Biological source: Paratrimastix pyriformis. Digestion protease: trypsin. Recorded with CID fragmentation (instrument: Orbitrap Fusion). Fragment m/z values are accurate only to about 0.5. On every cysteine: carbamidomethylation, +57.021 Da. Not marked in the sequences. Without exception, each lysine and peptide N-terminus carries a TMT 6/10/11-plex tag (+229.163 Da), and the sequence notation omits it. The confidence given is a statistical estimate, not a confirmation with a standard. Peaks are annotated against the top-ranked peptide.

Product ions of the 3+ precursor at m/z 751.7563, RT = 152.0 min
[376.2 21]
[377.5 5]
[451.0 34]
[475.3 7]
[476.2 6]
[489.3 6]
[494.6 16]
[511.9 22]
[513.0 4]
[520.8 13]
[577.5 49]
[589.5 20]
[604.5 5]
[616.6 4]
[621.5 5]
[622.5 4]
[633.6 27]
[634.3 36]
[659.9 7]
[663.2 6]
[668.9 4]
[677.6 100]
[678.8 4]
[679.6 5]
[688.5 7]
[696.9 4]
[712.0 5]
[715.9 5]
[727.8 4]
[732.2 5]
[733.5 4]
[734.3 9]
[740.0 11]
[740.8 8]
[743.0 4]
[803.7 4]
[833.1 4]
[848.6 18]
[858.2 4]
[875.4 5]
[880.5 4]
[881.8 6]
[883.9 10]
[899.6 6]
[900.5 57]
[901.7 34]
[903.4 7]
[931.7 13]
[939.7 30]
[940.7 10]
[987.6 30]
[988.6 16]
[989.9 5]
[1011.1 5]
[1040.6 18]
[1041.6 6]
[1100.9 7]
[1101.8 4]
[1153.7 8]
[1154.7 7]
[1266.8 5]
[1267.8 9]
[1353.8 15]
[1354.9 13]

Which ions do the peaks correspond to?
* 376.2 = y1 +K
* 589.5 = y3 +NV
* 688.5 = y4 +V
* 803.7 = y5 +D
* 900.5 = y6 +P
* 451.0 = y6^2
* 987.6 = y7 +S
* 494.6 = y7^2
* 1100.9 = y8 +L
* 604.5 = b3 +NFL
* 1040.6 = b7
* 520.8 = b7^2
* 1153.7 = b8 +L
* 577.5 = b8^2
* 634.3 = b9^2 +L
* 1353.8 = b10 +S
* 677.6 = b10^2
* 833.1 = b13^2 +PDV
* 939.7 = b15^2 +NV
* 1267.8 = y10-17
* 901.7 = y6 iso1
* 988.6 = y7 iso1
* 1041.6 = b7 iso1
* 1101.8 = y8 iso1
* 1154.7 = b8 iso1
* 1354.9 = b10 iso1

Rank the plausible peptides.
* NFLDYSALLSPDVNVK (confidence 99%)

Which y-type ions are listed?
y1, y3, y4, y5, y6, y7 and y8.

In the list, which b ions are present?
b3, b7, b8, b9, b10, b13 and b15.